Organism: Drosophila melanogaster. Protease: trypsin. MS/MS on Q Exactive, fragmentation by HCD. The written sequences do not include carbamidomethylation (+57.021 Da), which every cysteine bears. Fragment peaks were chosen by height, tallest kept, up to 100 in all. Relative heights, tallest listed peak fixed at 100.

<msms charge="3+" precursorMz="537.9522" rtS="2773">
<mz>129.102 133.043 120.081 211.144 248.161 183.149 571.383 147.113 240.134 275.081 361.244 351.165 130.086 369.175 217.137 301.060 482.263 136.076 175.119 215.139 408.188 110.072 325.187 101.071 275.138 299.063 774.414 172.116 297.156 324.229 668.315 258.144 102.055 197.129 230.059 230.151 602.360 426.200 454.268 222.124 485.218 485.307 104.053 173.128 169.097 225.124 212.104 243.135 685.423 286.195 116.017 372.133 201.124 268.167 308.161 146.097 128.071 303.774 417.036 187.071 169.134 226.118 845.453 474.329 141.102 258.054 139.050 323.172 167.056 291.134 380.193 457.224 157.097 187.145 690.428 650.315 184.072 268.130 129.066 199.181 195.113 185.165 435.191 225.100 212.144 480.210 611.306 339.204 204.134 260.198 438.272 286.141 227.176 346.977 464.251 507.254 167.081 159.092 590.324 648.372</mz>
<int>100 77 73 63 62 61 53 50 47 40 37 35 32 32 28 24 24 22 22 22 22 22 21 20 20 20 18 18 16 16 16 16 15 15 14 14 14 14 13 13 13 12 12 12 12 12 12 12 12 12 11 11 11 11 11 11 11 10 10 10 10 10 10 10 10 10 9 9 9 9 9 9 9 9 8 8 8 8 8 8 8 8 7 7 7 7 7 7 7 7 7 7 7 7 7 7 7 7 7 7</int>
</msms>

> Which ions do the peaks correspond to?
y_1 (147.113), y_2 (248.161), y_3 (361.244), y_4 (474.329), y_5 (571.383), y_5++ (286.195), y_6 (685.423), y_7 (845.453), b_2 (240.134), b_3 (369.175), b_4 (482.263), b_5 (611.306), y_1-H2O (129.102), y_1-NH3 (130.086), y_2-H2O (230.151), b_2-H2O (222.124), b_3-H2O (351.165), b_4-H2O (464.251), b_6-H2O (650.315), a_4 (454.268), internal EGV-H2O (268.130), internal EGV (286.141), internal PII (324.229), internal NPI (325.187), internal CNP (372.133), internal NPII (438.272), internal CNPI (485.218), imm(Q) (101.071), imm(E) (102.055), imm(C(cam)) (133.043)

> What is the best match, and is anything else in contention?
1) (-17.03)-QKELEGVCNPIITK	firm

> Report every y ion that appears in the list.
y1, y2, y3, y4, y5, y6 and y7.